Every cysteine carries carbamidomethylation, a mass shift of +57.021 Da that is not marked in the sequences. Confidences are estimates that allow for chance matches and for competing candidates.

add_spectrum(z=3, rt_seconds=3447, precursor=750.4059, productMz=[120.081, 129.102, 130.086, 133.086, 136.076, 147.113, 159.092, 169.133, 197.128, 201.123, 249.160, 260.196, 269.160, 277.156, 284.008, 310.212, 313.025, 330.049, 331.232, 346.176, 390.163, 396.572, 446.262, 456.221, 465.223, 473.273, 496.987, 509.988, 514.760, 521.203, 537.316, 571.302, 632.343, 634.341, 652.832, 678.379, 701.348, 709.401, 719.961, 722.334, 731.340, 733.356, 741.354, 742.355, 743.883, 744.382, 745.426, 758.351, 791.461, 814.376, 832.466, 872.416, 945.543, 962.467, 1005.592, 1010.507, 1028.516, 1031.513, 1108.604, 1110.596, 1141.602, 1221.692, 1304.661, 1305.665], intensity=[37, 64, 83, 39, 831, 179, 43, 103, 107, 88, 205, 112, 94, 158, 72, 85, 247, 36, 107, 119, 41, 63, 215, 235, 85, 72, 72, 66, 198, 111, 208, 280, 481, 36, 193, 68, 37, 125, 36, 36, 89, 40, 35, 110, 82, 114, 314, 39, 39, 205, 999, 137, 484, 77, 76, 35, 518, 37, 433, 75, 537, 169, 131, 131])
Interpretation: MPYEPLTPVLYLSLWDALK
Confidence: very strong
PTMs: none; Precursor mass error: +4.7 ppm; Share of listed intensity explained: 70%; Backbone bonds with an ion: 13 of 18; Protein match: Beta-galactosidase-1-like protein 2 (GLB1L2, Q8IW92); Protein positions: 383-401; Taxon: Homo sapiens; Precursor neutral mass: 2248.196 Da
Peak assignments: 832.466 is y7, 136.076 is imm. Y, 1141.602 is b10, 1028.516 is b9, 945.543 is y8, 632.343 is y5, 1108.604 is y9, 745.426 is y6, 446.262 is y4, 249.160 is int. LY-CO, 814.376 is b7-H2O, 147.113 is y1, 1221.692 is y10, 277.156 is int. LY, 1305.665 is b11 13C, 1304.661 is b11, 709.401 is y12++, 260.196 is y2, 521.203 is b4, 331.232 is y3, 197.128 is int. PV, 169.133 is int. PV-CO, 731.340 is b6, 201.123 is int. LS, 310.212 is int. PVL, 130.086 is y1-NH3, 473.273 is y8++, 129.102 is y1-H2O, 159.092 is imm. W, 701.348 is int. PYEPLT, 1010.507 is b9-H2O

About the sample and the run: The sample was prepared from Homo sapiens. The enzyme used for digestion was trypsin. Acquired with HCD fragmentation.